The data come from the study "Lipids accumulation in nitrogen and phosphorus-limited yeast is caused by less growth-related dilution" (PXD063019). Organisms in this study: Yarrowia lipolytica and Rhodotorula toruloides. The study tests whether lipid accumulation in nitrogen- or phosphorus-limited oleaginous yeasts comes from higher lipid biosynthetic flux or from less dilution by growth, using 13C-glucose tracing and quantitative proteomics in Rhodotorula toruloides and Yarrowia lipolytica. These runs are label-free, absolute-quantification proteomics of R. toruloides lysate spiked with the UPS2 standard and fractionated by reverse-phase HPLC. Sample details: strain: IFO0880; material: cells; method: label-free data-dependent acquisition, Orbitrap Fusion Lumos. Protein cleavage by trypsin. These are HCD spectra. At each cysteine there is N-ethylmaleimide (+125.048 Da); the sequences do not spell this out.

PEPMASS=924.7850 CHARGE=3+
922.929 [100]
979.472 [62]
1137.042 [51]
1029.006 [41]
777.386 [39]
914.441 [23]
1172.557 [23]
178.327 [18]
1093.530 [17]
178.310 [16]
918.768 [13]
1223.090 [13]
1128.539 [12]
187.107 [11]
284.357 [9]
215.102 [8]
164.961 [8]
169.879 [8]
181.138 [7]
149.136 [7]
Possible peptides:
* DVLTASEVLGNQDTTSQVHPEQFTR (confidence 90%)
Chemical formula: C117H186N34O44; Theoretical neutral mass: 2771.3362 Da; Intensity explained: 82%; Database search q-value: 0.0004; Measured neutral mass: 2771.333 Da; Order taken from the database: D1-V2, G10-V18, P20-R25
Peak annotations:
922.929 [100] "y16^2"
979.472 [62] "y17^2"
1137.042 [51] "y20^2"
1029.006 [41] "y18^2"
777.386 [39] "y6"
914.441 [23] "y7"
1172.557 [23] "y21^2"
178.327 [18] "?"
1093.530 [17] "y19^2"
178.310 [16] "?"
918.768 [13] "?"
1223.090 [13] "y22^2"
1128.539 [12] "y20-NH3^2"
187.107 [11] "a2"
284.357 [9] "?"
215.102 [8] "b2"
164.961 [8] "?"
169.879 [8] "?"
181.138 [7] "?"
149.136 [7] "?"